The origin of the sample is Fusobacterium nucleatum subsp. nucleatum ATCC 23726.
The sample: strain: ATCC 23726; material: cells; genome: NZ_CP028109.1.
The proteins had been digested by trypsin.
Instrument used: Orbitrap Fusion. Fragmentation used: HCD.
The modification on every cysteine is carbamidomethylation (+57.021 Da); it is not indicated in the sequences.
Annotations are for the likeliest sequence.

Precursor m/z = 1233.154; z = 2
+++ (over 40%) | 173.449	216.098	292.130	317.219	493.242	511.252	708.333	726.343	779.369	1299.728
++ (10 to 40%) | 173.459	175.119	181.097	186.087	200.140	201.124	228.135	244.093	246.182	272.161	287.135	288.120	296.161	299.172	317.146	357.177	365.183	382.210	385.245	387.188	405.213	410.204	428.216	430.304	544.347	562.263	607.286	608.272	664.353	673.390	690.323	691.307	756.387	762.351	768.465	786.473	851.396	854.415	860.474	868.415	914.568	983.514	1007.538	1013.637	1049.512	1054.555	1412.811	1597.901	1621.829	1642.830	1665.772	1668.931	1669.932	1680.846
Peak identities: b7-H2O 708.33, b5 511.25, b7 726.34, y12 1299.73, b8-H2O 779.37, b5-H2O 493.24, int(NT) 216.10, y3 317.22, y9 1013.64, y15 1597.90, y8 914.57, y6 673.39, y16 isotope 1669.93, int(AN) 186.09, b4 410.20, y13 1412.81, y5 544.35, y7 786.47, y2 246.18, int(NI) 228.14, y16 1668.93, a4 382.21, b6-NH3 608.27, b6-H2O 607.29, b9-NH3 851.40, y4 430.30, int(ANT) 287.14, int(LAN) 299.17, b9 868.42, y7-H2O 768.47, int(NI-CO) 200.14, int(EN) 244.09, int(ENIA) 428.22, b3 296.16, int(IEN) 357.18, int(TNT) 317.15
Leading candidate: (-17.03)-QLANTNTAAGQIGNDVKIENIAVK (99%)
Theoretical neutral mass: 2464.2922 Da
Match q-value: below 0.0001
Source protein: Lipoprotein (HMPREF0397_0888, D5RCF3)
Organism: Fusobacterium nucleatum
Precursor neutral mass: 2464.293 Da